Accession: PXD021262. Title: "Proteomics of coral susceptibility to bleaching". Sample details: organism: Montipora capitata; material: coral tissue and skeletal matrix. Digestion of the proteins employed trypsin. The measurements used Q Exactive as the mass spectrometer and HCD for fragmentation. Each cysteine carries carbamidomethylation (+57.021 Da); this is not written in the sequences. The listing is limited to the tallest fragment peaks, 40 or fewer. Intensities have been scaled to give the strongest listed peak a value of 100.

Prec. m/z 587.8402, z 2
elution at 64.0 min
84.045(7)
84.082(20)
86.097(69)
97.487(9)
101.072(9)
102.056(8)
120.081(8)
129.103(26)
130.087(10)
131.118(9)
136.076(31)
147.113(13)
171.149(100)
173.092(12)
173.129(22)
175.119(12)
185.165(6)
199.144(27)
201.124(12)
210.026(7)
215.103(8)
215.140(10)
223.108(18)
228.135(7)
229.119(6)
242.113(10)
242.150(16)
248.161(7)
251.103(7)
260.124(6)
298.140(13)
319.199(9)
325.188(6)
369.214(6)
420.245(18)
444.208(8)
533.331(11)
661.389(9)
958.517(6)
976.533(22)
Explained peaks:
mz,ion
147.113,y1
248.161,y2
319.199,y3
420.245,y4
533.331,y5
661.389,y6
976.533,y9
199.144,b2
129.103,y1-H2O
130.087,y1-NH3
958.517,y9-H2O
171.149,a2
173.092,internal TA
173.129,internal SL-CO
201.124,internal SL
215.103,internal VD
215.140,internal LT
242.150,internal LQ
444.208,internal DSLQ
84.045,imm(Q-NH3)
84.082,imm(K-NH3)
86.097,imm(L/I)
101.072,imm(Q)
First choice: VVDSLQLTATK
Estimated confidence: 99%
PTMs: none | Chemical formula: C51H91N13O18 | Theoretical neutral mass: 1173.6605 Da | Bond coverage: 7 of 10 | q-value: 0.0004 | Precursor neutral mass: 1173.666 Da | Order taken from the database: D3-L5